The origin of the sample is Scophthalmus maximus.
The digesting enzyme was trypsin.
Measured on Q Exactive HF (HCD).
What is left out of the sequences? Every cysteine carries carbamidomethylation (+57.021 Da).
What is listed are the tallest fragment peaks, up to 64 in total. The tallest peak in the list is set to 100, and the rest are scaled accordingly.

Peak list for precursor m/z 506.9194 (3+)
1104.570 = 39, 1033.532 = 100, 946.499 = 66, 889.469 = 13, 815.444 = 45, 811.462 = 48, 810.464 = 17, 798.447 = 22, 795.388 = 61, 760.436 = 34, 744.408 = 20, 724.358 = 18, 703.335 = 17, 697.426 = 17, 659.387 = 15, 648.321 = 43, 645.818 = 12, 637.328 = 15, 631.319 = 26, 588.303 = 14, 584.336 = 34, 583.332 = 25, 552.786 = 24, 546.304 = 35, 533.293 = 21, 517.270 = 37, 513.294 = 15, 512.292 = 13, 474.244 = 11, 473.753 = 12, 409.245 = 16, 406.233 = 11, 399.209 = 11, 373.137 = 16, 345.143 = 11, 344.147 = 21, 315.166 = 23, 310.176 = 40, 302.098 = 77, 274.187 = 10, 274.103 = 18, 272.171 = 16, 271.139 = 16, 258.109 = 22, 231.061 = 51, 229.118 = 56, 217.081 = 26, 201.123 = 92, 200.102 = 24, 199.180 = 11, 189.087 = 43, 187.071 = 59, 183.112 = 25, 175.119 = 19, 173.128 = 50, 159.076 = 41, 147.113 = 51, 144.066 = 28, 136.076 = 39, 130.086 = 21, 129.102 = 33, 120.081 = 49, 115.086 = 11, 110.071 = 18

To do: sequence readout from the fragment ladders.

Neutral precursor mass: 1517.736 Da, from m/z 506.9194 at charge 3+.

y ladder, read from the C-terminal end, beginning with water plus a proton (19.018):
y1 147.113: +128.095 = K
y2 310.176: +163.063 = Y
y3 409.245: +99.069 = V
y4 546.304: +137.059 = H
y5 659.387: +113.083 = L/I
y6 760.436: +101.049 = T
y? 946.499: +186.063 = possibly W, or A + D, or E + G
y? 1033.532: +87.033 = S
y? 1104.570: +71.038 = A
MH+ - last y ion: 414.17 = residues not identified by this step

Start at 1.007 (a proton) and follow the b series from the N-terminus:
b2 229.118: +228.111 = possibly D + L/I, or E + V, or M + P
b3 344.147: +115.029 = D

Between the cleavages of b 344.147 and y 1104.570, by the precursor mass: 71.03 = A

Sequence with mass gaps: <228.111>DAAS<186.063>TLHVYK. Any L could be I.

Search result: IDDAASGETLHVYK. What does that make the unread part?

ID accounts for the 228.111 gap (calc. 228.111).
GE accounts for the 186.063 gap (calc. 186.064).
The peptide's calculated mass is 1517.736 Da.

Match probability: 0.99
Ions assigned:
1033.532  y9
201.123  a2
302.098  internal-DDA
946.499  y8
187.071  internal-DA
229.118  b2
147.113  y1
231.061  internal-DD
159.076  internal-AS
310.176  y2
136.076  Y immonium
1104.570  y10
517.270  y9 2+
546.304  y4
760.436  y6
129.102  y1-H2O
552.786  y10 2+
258.109  internal-DAA
344.147  b3
130.086  y1-NH3
110.071  H immonium
274.103  internal-SGE
703.335  y13 2+
373.137  internal-DDAA
409.245  y3
659.387  y5
588.303  y11 2+
473.753  y8 2+
645.818  y12 2+
345.143  internal-DAAS
Looks chimeric with: SINLALSHR [z=2] - y1 175.119, b3 315.166, y3 399.209, y4 512.292, y5 583.332, y7 810.464